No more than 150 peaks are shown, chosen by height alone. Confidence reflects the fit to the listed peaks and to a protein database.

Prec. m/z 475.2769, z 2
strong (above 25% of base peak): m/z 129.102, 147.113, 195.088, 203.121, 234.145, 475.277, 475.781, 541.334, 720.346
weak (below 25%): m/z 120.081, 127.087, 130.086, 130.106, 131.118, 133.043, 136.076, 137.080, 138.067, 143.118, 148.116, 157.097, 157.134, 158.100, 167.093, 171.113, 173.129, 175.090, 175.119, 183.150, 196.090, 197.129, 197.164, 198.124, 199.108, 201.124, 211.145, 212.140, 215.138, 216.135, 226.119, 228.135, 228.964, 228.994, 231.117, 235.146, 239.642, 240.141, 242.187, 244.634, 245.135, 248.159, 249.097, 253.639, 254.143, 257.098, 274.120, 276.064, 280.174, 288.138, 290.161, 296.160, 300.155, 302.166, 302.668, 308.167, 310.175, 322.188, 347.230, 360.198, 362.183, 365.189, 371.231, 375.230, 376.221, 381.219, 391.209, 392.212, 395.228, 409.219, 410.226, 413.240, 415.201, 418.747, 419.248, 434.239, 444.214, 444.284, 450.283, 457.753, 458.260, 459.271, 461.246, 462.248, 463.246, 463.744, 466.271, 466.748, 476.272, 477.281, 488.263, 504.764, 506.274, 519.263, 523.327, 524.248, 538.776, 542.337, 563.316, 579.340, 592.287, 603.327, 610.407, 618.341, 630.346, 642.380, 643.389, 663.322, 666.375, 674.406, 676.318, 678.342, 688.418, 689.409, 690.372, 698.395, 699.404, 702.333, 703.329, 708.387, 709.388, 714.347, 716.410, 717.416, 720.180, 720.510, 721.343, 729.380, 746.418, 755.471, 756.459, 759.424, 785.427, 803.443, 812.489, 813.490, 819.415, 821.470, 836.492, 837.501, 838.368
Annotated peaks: 147.113 y1, 234.145 y2, 347.230 y3, 444.284 y4, 541.334 y5, 642.380 y6, 755.471 y7, 812.489 y8, 195.088 b2, 409.219 b4, 506.274 b5, 253.639 b5^2, 603.327 b6, 302.166 b6^2, 716.410 b7, 803.443 b8, 129.102 y1-18, 130.086 y1-17, 216.135 y2-18, 523.327 y5-18, 290.161 b3-18, 391.209 b4-18, 488.263 b5-18, 244.634 b5-18^2, 698.395 b7-18, 785.427 b8-18, 167.093 a2, 280.174 a3, 688.418 a7, 466.271 precursor-18^2, 475.277 precursor^2, 296.160 int(TPP), 395.228 int(PPLS), 130.106 y1-18 isotope, 148.116 y1 isotope, 196.090 b2 isotope, 235.146 y2 isotope, 245.135 b5-18^2 isotope, 254.143 b5^2 isotope, 302.668 b6^2 isotope, 392.212 b4-18 isotope, 410.226 b4 isotope, 475.781 precursor^2 isotope, 542.337 y5 isotope, 643.389 y6 isotope, 699.404 b7-18 isotope, 717.416 b7 isotope, 813.490 y8 isotope
Assignment: HGITPPLSK
Conf.: 99%
Other candidates: none
Modified residues: none; Theoretical neutral mass: 948.5393 Da; Intensity explained: 49%; Cleavages seen: 8 of 8; Order taken from the database: none

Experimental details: The sample: organism: Metallosphaera javensis and Candidatus Micrarchaeota ARM-1; material: whole cells; treatment: co-culture with symbiont ARM-1. The peptides result from digestion with trypsin. Note that the data were acquired on Orbitrap Exploris 480 with HCD fragmentation.